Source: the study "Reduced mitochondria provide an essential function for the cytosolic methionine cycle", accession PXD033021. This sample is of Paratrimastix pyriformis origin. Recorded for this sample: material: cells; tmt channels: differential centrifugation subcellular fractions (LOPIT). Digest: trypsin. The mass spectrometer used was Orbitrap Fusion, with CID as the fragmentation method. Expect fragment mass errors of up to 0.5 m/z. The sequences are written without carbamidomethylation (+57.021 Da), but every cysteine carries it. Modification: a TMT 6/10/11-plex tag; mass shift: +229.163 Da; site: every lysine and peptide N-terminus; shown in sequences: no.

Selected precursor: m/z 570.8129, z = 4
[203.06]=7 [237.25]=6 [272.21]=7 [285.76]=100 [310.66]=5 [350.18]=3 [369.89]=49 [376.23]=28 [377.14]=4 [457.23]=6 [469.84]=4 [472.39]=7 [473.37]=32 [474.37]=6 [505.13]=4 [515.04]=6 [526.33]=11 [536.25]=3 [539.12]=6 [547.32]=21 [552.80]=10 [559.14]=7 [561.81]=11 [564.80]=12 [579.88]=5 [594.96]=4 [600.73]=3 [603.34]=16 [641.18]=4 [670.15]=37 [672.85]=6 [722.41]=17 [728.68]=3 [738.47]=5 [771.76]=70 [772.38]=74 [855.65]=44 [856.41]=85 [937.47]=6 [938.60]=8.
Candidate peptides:
  WVEVM[Oxidation]HAMDVVPAPPK [likely]
  WVEVMHAM[Oxidation]DVVPAPPK [long shot]
Positional isomers that this scan does not fully resolve.
From protein: Narbonolide/10-deoxymethynolide synthase PikA1 (PAPYR_8948, A0ABQ8U9J5)
Location: 7068-7083
Precursor neutral mass: 2279.222 Da
Fragment assignments for the first candidate: y1 +K 376.23 | y2 +P 473.37 | y2^2 237.25 | y3^2 +P 285.76 | y5 +PA 738.47 | y5^2 369.89 | y8^2 +DVV 526.33 | b9^2 672.85 | b10^2 +V 722.41 | b11^2 +V 772.38 | b13^2 +PA 856.41 | y1 iso1 377.14 | y2 iso1 474.37